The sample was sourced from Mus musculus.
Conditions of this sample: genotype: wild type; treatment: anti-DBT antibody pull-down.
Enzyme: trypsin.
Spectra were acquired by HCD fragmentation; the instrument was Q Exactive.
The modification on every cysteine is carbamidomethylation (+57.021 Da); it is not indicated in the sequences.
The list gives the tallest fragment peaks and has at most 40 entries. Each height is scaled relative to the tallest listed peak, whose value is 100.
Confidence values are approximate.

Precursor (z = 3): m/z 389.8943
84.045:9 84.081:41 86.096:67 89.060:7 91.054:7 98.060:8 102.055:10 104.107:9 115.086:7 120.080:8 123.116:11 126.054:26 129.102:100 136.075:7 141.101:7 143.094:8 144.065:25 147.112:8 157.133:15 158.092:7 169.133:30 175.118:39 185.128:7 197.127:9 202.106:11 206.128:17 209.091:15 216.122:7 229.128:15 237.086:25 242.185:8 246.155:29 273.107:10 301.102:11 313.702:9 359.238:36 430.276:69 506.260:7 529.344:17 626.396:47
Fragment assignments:
175.118,y1 +R
246.155,y2 +A
359.238,y3 +L
430.276,y4 +A
529.344,y5 +V
626.396,y6 +P
313.702,y6^2+
301.102,b2 +(ac)-EE
158.092,y1-17
229.128,y2-17
144.065,a1
273.107,a2
157.133,int(AL-28)
169.133,int(PV-28)
185.128,int(AL)
197.127,int(PV)
242.185,int(LK)
84.045,immonium E-18
84.081,immonium K-17
86.096,immonium L/I
102.055,immonium E
Best hit: (ac)-EELKPVALAR, 85% or none of these, 15%
PTMs: acetylation on the N-terminus; Theoretical neutral mass: 1166.6659 Da; Precursor mass error: -4.1 ppm; Explained intensity: 63%; Cleavages seen: 7 of 9; From protein: Lipoamide acyltransferase component of branched-chain alpha-keto acid dehydrogenase complex, mitochondrial (Dbt, P53395); Residues: 292-301; Taxon: Mus musculus; Order not fixed by the main ion series: E1-E2, L3-K4